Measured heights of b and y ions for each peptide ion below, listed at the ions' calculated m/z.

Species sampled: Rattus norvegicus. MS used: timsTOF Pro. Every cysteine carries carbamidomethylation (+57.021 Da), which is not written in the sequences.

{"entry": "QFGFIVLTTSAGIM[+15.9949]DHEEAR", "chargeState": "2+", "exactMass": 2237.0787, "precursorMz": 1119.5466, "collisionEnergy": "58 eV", "x": [276.134, 333.156, 480.224, 593.308, 641.300, 692.377, 756.327, 805.461, 1073.468, 1094.588, 1144.505, 1231.537, 1332.585, 1546.717, 1645.785], "I": [67, 69, 11, 80, 26, 57, 58, 30, 100, 51, 22, 26, 69, 48, 61], "ion": ["b2", "b3", "b4", "b5", "y5", "b6", "y6", "b7", "y9", "b10", "y10", "y11", "y12", "y14", "y15"]}

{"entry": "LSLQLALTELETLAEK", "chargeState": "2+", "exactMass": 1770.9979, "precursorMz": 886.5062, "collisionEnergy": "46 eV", "x": [201.123, 347.193, 460.277, 555.350, 561.324, 626.387, 690.367, 739.471, 932.494, 1033.541, 1082.646, 1146.625, 1217.662, 1330.746, 1571.889], "I": [100, 44, 55, 68, 33, 58, 62, 89, 74, 56, 55, 42, 47, 28, 24], "ion": ["b2", "y3", "y4", "b5", "y5", "b6", "y6", "b7", "y8", "y9", "b10", "y10", "y11", "y12", "y14"]}

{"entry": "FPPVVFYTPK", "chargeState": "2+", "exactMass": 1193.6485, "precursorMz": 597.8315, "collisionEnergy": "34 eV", "x": [245.128, 508.277, 687.386, 754.413, 853.482, 950.535, 951.497], "I": [100, 77, 52, 83, 68, 66, 87], "ion": ["b2", "y4", "b6", "y6", "y7", "y8", "b8"]}

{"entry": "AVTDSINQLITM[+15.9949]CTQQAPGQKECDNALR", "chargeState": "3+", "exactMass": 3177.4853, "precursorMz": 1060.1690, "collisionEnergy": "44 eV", "x": [387.187, 474.219, 587.304, 588.310, 644.309, 679.828, 701.346, 748.341, 829.405, 877.383, 938.425, 942.489, 1055.573, 1062.467, 1119.009, 1175.551, 1239.580, 1296.602, 1353.612, 1454.173], "I": [90, 37, 76, 45, 100, 56, 48, 37, 19, 24, 48, 76, 36, 46, 44, 60, 56, 30, 52, 34], "ion": ["b4", "b5", "b6", "y5", "y11²⁺", "y12²⁺", "b7", "y6", "b8", "y7", "y16²⁺", "b9", "b10", "y18²⁺", "y19²⁺", "y20²⁺", "y21²⁺", "y22²⁺", "b24²⁺", "y25²⁺"]}

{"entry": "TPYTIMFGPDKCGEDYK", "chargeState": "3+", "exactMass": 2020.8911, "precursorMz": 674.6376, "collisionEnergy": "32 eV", "x": [310.176, 362.171, 450.200, 463.219, 556.240, 576.303, 584.751, 611.267, 658.285, 723.805, 780.347, 830.871, 856.868, 911.433, 912.403, 938.400, 960.929, 1111.472, 1168.494], "I": [44, 67, 92, 48, 36, 37, 35, 86, 74, 53, 100, 81, 63, 42, 58, 47, 68, 36, 43], "ion": ["y2", "b3", "y7²⁺", "b4", "y9²⁺", "b5", "y10²⁺", "y5", "y11²⁺", "y12²⁺", "y13²⁺", "y14²⁺", "b15²⁺", "b8", "y15²⁺", "b16²⁺", "y16²⁺", "y9", "y10"]}

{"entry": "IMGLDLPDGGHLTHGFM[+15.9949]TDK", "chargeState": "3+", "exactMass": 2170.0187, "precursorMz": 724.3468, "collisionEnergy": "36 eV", "x": [245.132, 302.153, 415.237, 530.264, 716.320, 764.846, 821.388, 851.372, 878.902, 935.444, 955.450, 963.954, 969.471, 1029.475, 1106.530], "I": [60, 32, 81, 54, 37, 40, 78, 47, 78, 63, 65, 100, 47, 68, 58], "ion": ["b2", "b3", "b4", "b5", "y13²⁺", "y14²⁺", "y15²⁺", "y7", "y16²⁺", "y17²⁺", "b18²⁺", "y18²⁺", "b10", "y19²⁺", "b11"]}

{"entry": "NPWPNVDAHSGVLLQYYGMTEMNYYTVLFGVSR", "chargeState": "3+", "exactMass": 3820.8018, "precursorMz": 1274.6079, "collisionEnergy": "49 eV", "x": [262.151, 361.219, 678.393, 750.883, 777.462, 814.913, 878.509, 1006.487, 1041.573, 1274.591, 1274.616, 1500.759], "I": [44, 40, 34, 26, 20, 50, 62, 20, 25, 49, 100, 65], "ion": ["y2", "y3", "y6", "b14²⁺", "y7", "b15²⁺", "y8", "b18²⁺", "y9", "b12", "y21²⁺", "b14"]}

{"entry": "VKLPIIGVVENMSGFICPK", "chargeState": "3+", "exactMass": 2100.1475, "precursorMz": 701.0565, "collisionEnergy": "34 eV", "x": [228.171, 244.166, 341.255, 404.196, 410.786, 460.321, 517.280, 524.842, 551.392, 581.863, 664.349, 664.476, 721.370, 721.497, 775.889, 808.402, 820.565, 880.957, 919.634, 939.443, 1048.677, 1182.528], "I": [51, 51, 42, 32, 75, 63, 24, 26, 68, 41, 43, 20, 100, 42, 33, 54, 30, 32, 29, 40, 19, 30], "ion": ["b2", "y2", "b3", "y3", "b8²⁺", "b9²⁺", "y4", "b10²⁺", "b5", "b11²⁺", "y5", "b6", "y6", "b7", "y14²⁺", "y7", "b8", "y16²⁺", "b9", "y8", "b10", "y10"]}

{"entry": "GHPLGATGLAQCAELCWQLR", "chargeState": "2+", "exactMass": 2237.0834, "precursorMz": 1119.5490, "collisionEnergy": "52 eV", "x": [416.262, 533.283, 804.436, 875.473, 1075.535, 1235.566, 1476.726], "I": [100, 24, 54, 34, 36, 49, 66], "ion": ["y3", "b6", "b9", "b10", "y8", "y9", "b15"]}